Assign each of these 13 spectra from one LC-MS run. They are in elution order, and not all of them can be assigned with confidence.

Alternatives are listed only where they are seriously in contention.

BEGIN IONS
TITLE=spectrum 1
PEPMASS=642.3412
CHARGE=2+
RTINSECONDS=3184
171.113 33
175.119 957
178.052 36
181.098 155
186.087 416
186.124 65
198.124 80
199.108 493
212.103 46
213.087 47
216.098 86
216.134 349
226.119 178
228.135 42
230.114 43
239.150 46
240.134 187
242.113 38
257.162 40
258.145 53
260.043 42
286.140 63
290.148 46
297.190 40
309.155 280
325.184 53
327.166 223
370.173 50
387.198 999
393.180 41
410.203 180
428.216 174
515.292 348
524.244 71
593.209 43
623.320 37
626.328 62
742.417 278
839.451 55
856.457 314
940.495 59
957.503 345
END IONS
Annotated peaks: y1 +R = 175.119 | y2 +D = 290.148 | y3 +P = 387.198 | y4 +K = 515.292 | y6 +VQ = 742.417 | y7 +N = 856.457 | y8 +T = 957.503 | b2 +[+27.9949]-IG = 199.108 | b3 +Q = 327.166 | b4 +T = 428.216 | y3-NH3 = 370.173 | y5-NH3 = 626.328 | y7-NH3 = 839.451 | y8-NH3 = 940.495 | b2-H2O = 181.098 | b3-H2O = 309.155 | b4-H2O = 410.203 | b5-H2O = 524.244 | b6-H2O = 623.320 | a2 = 171.113 | int GQ = 186.087 | int QT-H2O = 212.103 | int PD = 213.087 | int TN = 216.098 | int VQ = 228.135 | int QT = 230.114 | int QK = 257.162
Matches: {"[+27.9949]-IGQTNVQKPDR": "probable"}
Protein: Oxysterol-binding protein-related protein 6 (Osbpl6, Q8BXR9); Precursor neutral mass: 1282.668 Da

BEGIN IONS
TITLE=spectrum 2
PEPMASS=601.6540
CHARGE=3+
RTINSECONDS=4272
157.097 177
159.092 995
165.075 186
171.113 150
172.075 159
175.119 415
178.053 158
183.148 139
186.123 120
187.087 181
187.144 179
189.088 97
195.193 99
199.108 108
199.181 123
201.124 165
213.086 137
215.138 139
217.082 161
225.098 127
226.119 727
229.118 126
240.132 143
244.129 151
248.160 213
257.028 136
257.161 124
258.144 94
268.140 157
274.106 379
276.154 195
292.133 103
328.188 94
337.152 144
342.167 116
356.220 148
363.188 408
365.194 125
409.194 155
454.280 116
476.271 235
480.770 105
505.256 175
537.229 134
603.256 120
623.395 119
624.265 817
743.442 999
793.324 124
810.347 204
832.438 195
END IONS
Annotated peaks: y2 +EK = 276.154 | y3 +S = 363.188 | y4 +L = 476.271 | y7 +DQI = 832.438 | y8++ +K = 480.770 | b1 +[+27.9949]-K = 157.097 | b2 +S = 244.129 | b3++ +E = 187.087 | y2-H2O = 258.144 | b2-H2O = 226.119
Matches: {"[+27.9949]-KSETLQQKDQILSEK": "probable"}
Protein: Microtubule-associated protein 1A (Map1a, Q9QYR6); Precursor neutral mass: 1801.940 Da

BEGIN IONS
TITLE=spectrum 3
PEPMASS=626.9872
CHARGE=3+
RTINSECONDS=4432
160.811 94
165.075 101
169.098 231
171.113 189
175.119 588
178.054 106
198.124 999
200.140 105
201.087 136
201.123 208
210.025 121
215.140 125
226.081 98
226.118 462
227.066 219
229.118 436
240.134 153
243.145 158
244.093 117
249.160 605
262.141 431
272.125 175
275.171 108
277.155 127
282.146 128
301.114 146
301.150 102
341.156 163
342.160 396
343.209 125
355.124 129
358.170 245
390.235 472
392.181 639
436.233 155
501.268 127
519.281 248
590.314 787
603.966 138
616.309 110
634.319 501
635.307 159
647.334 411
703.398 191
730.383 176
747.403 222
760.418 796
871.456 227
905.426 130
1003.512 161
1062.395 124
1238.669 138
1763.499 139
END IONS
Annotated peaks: y2 +DK = 262.141 | y3 +K = 390.235 | y4 +E = 519.281 | y5 +A = 590.314 | y6 +L = 703.398 | y7 +G = 760.418 | y9 +DQ = 1003.512 | b2 +[+57.0215]-GK = 243.145 | b3 +D = 358.170 | b5 +LY = 634.319 | b6 +L = 747.403 | y4-H2O = 501.268 | y8-NH3 = 871.456 | y8-NH3++ = 436.233 | b2-NH3 = 226.118 | b5-H2O = 616.309 | b6-NH3 = 730.383 | int GL = 171.113 | int AE = 201.087 | int DL-CO = 201.123 | int DL = 229.118 | int DQ = 244.093 | int LY-CO = 249.160 | int LY = 277.155 | int DQG = 301.114 | int DLY = 392.181
Matches: {"[+57.0215]-GKDLYLEDQGLAEKDK": "uncertain", "GK[+57.0215]DLYLEDQGLAEKDK": "outside chance"}
Precursor neutral mass: 1877.940 Da

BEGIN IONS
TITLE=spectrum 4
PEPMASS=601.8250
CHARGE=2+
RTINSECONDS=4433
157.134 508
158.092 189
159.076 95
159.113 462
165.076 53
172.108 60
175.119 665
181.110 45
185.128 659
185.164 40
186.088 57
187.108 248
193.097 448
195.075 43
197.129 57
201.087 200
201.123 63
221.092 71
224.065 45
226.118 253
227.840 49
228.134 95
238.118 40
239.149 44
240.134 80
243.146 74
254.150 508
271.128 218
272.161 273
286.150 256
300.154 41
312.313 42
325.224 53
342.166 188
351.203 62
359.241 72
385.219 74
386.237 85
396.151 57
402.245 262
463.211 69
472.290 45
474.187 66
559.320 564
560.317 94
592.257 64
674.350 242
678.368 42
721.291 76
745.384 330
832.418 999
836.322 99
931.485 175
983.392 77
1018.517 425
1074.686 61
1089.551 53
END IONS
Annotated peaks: y3 +VAR[+14.0157] = 359.241 | y5 +AE = 559.320 | y6 +D = 674.350 | y7 +A = 745.384 | y8 +S = 832.418 | y9 +V = 931.485 | y10 +S = 1018.517 | y11 +A = 1089.551 | b2 +LA = 185.128 | b3 +S = 272.161 | y1-NH3 = 172.108 | y2-NH3 = 243.146 | b3-H2O = 254.150 | a2 = 157.134 | int AS = 159.076 | int SV-CO = 159.113 | int SV = 187.108 | int AE = 201.087 | int AEV = 300.154
Matches: {"LASVSADAEVAR[+14.0157]": "outside chance", "LASVSADAE[+14.0157]VAR": "outside chance"}
Precursor neutral mass: 1201.635 Da

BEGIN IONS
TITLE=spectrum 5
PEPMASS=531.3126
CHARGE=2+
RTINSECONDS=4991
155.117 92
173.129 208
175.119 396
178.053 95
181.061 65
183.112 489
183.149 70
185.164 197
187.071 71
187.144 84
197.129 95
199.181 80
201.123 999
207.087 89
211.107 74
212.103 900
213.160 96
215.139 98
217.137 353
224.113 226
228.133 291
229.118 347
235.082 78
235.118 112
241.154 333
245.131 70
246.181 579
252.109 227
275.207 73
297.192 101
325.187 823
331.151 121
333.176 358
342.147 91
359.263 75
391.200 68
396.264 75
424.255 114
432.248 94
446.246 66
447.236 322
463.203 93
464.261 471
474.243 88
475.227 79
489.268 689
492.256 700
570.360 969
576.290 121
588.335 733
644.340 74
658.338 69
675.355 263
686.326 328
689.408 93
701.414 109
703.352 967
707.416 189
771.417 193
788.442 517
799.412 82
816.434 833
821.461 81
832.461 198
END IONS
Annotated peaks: y2 +VK = 246.181 | y3 +I = 359.263 | y5 +PN = 570.360 | y6 +H = 707.416 | y7 +N = 821.461 | b2 +[+27.9949]-VL = 241.154 | b4 +NH = 492.256 | b6 +PN = 703.352 | b7 +I = 816.434 | b4-H2O = 474.243 | b4-NH3 = 475.227 | b6-NH3 = 686.326 | b7-NH3 = 799.412 | a2 = 213.160 | a4 = 464.261 | a6 = 675.355 | a7 = 788.442 | int PNI = 325.187 | int PNIV = 424.255 | int NHPN = 463.203
Matches: {"[+27.9949]-VLNHPNIVK": "favoured"}
Precursor neutral mass: 1060.611 Da

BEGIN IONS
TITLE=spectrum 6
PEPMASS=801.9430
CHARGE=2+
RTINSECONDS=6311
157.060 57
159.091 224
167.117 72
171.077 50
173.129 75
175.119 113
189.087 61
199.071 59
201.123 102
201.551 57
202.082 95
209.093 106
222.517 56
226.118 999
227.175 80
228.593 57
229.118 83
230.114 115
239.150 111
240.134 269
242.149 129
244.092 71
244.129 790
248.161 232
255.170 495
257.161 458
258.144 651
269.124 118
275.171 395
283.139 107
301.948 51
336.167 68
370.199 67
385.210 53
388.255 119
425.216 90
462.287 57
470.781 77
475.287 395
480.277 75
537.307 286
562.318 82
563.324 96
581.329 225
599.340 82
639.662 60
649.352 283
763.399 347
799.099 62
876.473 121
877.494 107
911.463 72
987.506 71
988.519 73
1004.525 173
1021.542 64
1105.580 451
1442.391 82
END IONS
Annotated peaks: y2 +QK = 275.171 | y3 +L = 388.255 | y4 +S = 475.287 | y5 +S = 562.318 | y6 +S = 649.352 | y7 +N = 763.399 | y8 +L = 876.473 | y10 +TQ = 1105.580 | b2 +[+27.9949]-II = 255.170 | b3 +D = 370.199 | b5 +KT = 599.340 | y2-H2O = 257.161 | y2-NH3 = 258.144 | y9-NH3 = 987.506 | b4-H2O = 480.277 | b5-H2O = 581.329 | a2 = 227.175 | int SL-CO = 173.129 | int SL = 201.123 | int NS = 202.082 | int ID = 229.118 | int TQ = 230.114 | int QL = 242.149 | int DK = 244.129
Matches: {"[+27.9949]-IIDKTQLNSSSLQK": "probable"}
Protein: Serine/threonine-protein kinase MARK2 (Mark2, Q05512); Precursor neutral mass: 1601.871 Da

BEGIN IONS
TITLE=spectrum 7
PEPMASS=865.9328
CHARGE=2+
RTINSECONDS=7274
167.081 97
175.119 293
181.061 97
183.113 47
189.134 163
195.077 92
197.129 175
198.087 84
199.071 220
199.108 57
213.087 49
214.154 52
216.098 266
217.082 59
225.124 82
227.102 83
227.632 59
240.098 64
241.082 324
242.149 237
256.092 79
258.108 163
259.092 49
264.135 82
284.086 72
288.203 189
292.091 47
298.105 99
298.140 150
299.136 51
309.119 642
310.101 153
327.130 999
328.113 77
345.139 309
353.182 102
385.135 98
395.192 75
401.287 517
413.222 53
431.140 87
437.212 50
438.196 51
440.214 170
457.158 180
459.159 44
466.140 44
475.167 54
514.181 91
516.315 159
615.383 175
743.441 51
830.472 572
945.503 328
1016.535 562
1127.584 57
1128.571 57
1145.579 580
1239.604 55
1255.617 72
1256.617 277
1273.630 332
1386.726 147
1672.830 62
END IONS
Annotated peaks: y1 +R[+14.0157] = 189.134 | y2 +V = 288.203 | y3 +L = 401.287 | y4 +D = 516.315 | y5 +V = 615.383 | y6 +Q = 743.441 | y7 +S = 830.472 | y8 +D = 945.503 | y9 +A = 1016.535 | y10 +E = 1145.579 | y11 +Q = 1273.630 | y12 +L = 1386.726 | b2 +ES = 217.082 | b3 +Q = 345.139 | y11-H2O = 1255.617 | y11-NH3 = 1256.617 | b2-H2O = 199.071 | b3-H2O = 327.130 | b3-NH3 = 328.113 | b4-H2O = 440.214 | int SQ-H2O = 198.087 | int QL-CO = 214.154 | int SQ = 216.098 | int QE-H2O = 240.098 | int QL = 242.149 | int QE = 258.108
Matches: {"ESQLQEADSQVDLVR[+14.0157]": "probable"}
Protein: Rho GTPase-activating protein 26 (Arhgap26, Q6ZQ82); Precursor neutral mass: 1729.851 Da

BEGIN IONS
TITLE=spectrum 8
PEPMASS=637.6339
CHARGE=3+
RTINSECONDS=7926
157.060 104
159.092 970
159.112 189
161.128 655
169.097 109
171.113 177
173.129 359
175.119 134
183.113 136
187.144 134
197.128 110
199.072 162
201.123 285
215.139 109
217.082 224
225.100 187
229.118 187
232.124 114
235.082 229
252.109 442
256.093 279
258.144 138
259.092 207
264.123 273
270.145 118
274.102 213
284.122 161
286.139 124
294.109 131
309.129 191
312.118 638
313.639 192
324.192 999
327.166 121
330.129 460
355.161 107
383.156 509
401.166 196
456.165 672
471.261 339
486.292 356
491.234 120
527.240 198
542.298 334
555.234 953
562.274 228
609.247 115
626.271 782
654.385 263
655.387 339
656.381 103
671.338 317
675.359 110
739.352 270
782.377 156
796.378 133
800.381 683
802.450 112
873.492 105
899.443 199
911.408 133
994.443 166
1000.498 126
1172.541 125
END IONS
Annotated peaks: nothing assigned
Matches: no peptide assigned
Precursor neutral mass: 1909.880 Da

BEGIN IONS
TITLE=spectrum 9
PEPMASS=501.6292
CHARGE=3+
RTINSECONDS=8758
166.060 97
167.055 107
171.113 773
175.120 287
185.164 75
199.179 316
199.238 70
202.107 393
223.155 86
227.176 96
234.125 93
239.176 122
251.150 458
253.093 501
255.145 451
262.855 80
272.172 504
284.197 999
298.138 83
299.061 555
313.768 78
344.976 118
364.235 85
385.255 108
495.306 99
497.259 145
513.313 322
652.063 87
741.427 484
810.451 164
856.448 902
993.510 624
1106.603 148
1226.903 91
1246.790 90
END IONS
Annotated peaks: y1 +R = 175.120 | y2 +P = 272.172 | y3 +I = 385.255 | y4 +Q = 513.313 | y6 +S[+27.9949]I = 741.427 | y7 +D = 856.448 | y8 +H = 993.510 | y8++ = 497.259 | y9 +L = 1106.603 | b2 +LG = 171.113 | b3 +L = 284.197 | y2-NH3 = 255.145 | y4-H2O = 495.306 | int LL-CO = 199.179 | int LH-CO = 223.155 | int LL = 227.176 | int LH = 251.150 | int HD = 253.093 | int LLH = 364.235
Matches: {"LGLLLHDS[+27.9949]IQIPR": "probable"}
Protein: Dystrophin (Dmd, P11531); Precursor neutral mass: 1501.866 Da

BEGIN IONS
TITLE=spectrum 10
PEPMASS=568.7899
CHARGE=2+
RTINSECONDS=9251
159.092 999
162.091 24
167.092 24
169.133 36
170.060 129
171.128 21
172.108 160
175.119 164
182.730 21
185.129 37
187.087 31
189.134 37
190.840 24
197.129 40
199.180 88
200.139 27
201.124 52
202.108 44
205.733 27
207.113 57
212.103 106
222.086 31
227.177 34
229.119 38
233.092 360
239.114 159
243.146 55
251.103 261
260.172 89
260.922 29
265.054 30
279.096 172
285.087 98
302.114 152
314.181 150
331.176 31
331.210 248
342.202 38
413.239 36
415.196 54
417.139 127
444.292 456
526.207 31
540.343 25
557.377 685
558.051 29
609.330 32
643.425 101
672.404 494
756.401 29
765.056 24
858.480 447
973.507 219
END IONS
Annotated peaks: y1 +R[+14.0157] = 189.134 | y2 +A = 260.172 | y3 +A = 331.210 | y4 +L = 444.292 | y5 +L = 557.377 | y6 +D = 672.404 | y7 +W = 858.480 | y8 +D = 973.507 | b2 +YD = 279.096 | y1-NH3 = 172.108 | y2-NH3 = 243.146 | y3-NH3 = 314.181 | y5-NH3 = 540.343 | a2 = 251.103 | int LA = 185.129 | int LL-CO = 199.180 | int DL-CO = 201.124 | int LL = 227.177 | int DL = 229.119 | int DW = 302.114 | int DLL = 342.202 | int DLLA = 413.239 | int WDL = 415.196 | int DWD = 417.139 | W immonium = 159.092
Matches: {"YDWDLLAAR[+14.0157]": "probable"}
Protein: 116 kDa U5 small nuclear ribonucleoprotein component (Eftud2, O08810); Precursor neutral mass: 1135.565 Da

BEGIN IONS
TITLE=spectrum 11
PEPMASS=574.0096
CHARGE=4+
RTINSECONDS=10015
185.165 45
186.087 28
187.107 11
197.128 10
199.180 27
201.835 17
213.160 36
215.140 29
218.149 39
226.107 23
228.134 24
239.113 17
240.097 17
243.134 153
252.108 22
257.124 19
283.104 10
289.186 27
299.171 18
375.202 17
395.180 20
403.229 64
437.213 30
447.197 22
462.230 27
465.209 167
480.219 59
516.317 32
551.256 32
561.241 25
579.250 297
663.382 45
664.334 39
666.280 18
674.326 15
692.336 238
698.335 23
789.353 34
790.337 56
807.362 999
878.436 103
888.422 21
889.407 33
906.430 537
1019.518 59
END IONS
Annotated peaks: nothing assigned
Matches: no peptide assigned
Precursor neutral mass: 2292.009 Da

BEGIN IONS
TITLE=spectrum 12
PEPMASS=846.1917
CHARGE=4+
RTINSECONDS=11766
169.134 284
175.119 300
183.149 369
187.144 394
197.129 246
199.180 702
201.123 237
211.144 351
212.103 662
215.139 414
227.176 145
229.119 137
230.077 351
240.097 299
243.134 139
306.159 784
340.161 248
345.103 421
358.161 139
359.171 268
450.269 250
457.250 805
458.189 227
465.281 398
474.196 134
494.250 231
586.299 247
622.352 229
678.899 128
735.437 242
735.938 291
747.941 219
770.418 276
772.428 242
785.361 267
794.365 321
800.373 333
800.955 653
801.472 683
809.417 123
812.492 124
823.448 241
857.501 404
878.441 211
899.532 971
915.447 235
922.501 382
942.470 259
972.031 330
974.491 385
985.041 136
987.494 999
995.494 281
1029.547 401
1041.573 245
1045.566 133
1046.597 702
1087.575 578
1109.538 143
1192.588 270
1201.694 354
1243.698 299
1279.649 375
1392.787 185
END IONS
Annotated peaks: y1 +R = 175.119 | y4 +PNA = 457.250 | y7 +EAI = 770.418 | b6 = 800.373 | b13++ = 794.365 | y19-NH3++ = 1041.573 | b13-H2O++ = 785.361 | a3 = 359.171
Matches: {"DDRYIHPQQEAFSIQLISPVSWEAIPNAR at M+1": "uncertain"}
Precursor neutral mass: 3380.738 Da (M+1 peak)

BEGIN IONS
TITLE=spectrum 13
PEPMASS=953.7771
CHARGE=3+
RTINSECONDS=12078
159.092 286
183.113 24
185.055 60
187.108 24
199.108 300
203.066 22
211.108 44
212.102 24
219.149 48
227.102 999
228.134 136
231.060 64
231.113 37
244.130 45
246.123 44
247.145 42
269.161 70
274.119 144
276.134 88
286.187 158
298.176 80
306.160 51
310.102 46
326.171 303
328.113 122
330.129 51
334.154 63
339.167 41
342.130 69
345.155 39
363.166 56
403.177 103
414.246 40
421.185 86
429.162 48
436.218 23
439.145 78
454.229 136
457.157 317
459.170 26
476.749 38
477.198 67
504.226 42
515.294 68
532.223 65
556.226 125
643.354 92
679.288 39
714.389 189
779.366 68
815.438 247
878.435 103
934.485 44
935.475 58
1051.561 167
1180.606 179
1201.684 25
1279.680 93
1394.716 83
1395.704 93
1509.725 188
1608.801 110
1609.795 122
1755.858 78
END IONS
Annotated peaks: y2 +PR[+14.0157] = 286.187 | y3 +Q = 414.246 | y4 +T = 515.294 | y5 +Q = 643.354 | y6 +A = 714.389 | y7 +T = 815.438 | y8++ +H = 476.749 | y9 +V = 1051.561 | y10 +E = 1180.606 | y11 +V = 1279.680 | y12 +D = 1394.716 | y13 +D = 1509.725 | y14 +V = 1608.801 | y15 +F = 1755.858 | y15++ = 878.435 | b2 +DD = 231.060 | b3 +P = 328.113 | b4 +E = 457.157 | b5 +V = 556.226 | y2-NH3 = 269.161 | y8-H2O = 934.485 | y8-NH3 = 935.475 | b3-H2O = 310.102 | b4-H2O = 439.145 | a2 = 203.066 | a4 = 429.162 | int PE-CO = 199.108 | int FV-CO = 219.149 | int PE = 227.102 | int VQ = 228.134 | int SW-CO = 246.123 | int FV = 247.145 | int SW = 274.119 | int QF = 276.134 | int WF-CO = 306.160 | int PEV = 326.171 | int VDD = 330.129 | int WF = 334.154 | int DPE = 342.130 | int QFS-H2O = 345.155 | int QFS = 363.166 | int FSW-H2O = 403.177 | int FSW = 421.185 | int PEVQ = 454.229 | int DDVE = 459.170 | int FVDD = 477.198 | W immonium = 159.092 | y14 M+1 = 1609.795
Matches: {"DDPEVQFSWFVDDVEVHTAQTQPR[+14.0157]": "probable"}
Precursor neutral mass: 2858.309 Da

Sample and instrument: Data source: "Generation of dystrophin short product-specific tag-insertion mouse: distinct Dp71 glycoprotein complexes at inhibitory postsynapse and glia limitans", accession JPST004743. organism=Mus musculus. The study built a mouse with a hemagglutinin (HA) tag inserted specifically into the short dystrophin product Dp71, to follow native Dp71 expression in the brain. Anti-HA pull-downs were used to find Dp71 binding partners in synaptic and glial complexes. The one run deposited comes from the tag-insertion (transgenic) mouse. Protease: trypsin. The instrument in this experiment was Q Exactive; ions were fragmented by HCD.